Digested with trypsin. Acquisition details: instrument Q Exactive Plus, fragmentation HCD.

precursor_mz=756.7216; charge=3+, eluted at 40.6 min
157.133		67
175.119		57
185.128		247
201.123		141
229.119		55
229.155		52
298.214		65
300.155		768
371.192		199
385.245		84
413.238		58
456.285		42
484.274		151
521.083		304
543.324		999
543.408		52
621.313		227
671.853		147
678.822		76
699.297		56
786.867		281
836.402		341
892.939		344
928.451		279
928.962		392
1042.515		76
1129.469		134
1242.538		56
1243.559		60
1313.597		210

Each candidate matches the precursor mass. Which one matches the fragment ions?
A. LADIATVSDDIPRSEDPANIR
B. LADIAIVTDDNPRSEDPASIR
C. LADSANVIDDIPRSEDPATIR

Candidate B.

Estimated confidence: 99%
Peak identities:
543.324  y5
300.155  b3
892.939  y16(2+)
836.402  y15(2+)
786.867  y14(2+)
928.451  y17(2+)
185.128  b2
621.313  y11(2+)
371.192  internal ADIA
484.274  b5
201.123  internal VT
385.245  a4
1042.515  y19(2+)
678.822  y12(2+)
157.133  a2
298.214  internal IAI
413.238  b4
175.119  y1
229.119  internal DI